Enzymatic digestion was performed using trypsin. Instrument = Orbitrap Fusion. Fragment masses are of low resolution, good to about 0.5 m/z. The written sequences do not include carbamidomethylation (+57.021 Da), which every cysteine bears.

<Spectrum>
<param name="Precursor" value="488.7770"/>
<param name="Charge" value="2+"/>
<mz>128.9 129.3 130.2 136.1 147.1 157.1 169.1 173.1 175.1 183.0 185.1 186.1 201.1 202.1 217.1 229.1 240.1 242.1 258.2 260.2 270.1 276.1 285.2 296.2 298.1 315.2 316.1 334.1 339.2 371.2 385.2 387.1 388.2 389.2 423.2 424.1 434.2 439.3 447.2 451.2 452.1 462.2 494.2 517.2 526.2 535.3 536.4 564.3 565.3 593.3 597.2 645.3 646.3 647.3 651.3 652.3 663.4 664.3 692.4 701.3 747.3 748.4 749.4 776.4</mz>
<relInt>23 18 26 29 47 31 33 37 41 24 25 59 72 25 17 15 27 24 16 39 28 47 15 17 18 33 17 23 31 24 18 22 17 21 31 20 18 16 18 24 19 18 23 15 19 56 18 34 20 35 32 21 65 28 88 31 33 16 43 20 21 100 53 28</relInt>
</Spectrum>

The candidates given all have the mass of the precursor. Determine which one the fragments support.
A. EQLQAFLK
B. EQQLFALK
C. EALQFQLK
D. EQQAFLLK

(C)
Count the b and y ions that match: 6 for A, 7 for B, 9 for C and 5 for D.

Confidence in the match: 99%
Explained peaks: 147.1 [y1] | 173.1 [a2] | 183.0 [b2-H2O] | 201.1 [b2] | 242.1 [y2-H2O] | 260.2 [y2] | 296.2 [b3-H2O] | 371.2 [y3-NH3] | 388.2 [y3] | 535.3 [y4] | 536.4 [y4 M+1] | 663.4 [y5] | 664.3 [y5 M+1] | 776.4 [y6]